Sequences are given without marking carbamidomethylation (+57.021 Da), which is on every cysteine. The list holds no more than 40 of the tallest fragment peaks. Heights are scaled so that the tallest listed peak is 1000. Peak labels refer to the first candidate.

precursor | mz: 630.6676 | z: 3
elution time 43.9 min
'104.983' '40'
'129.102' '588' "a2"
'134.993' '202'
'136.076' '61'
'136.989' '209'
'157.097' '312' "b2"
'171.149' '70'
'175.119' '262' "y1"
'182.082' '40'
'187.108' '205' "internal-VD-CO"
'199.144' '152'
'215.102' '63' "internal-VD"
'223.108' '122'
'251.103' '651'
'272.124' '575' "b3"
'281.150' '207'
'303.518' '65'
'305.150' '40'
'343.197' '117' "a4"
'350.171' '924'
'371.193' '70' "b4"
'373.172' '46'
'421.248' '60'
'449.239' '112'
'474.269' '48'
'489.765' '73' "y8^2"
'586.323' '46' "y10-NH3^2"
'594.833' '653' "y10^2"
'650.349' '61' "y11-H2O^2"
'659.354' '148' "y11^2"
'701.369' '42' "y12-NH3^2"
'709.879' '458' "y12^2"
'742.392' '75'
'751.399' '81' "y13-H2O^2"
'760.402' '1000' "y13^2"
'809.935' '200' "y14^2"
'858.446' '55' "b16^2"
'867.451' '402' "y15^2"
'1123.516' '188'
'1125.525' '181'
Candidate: GVDVTTEPLPHANRLDR
Confidence: 0.99
Formula: C80H132N26O27
Calculated mass: 1888.9755 Da
Intensity explained: 61%
Bonds covered: 8 of 16
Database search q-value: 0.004
Observed mass: 1888.981 Da
Specificity: one end was not made by the enzyme
Residues the ladder does not order: G1-V2, P8-L9, P10-D16

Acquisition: The material is from Cohnella sp. Recorded for this sample: strain: 56 VKM B-36720; genome: JAZDQE000000000; material: culture supernatant (secretome); extract: in-gel tryptic digest. The sample was digested using trypsin. These are HCD spectra acquired on Q Exactive HF.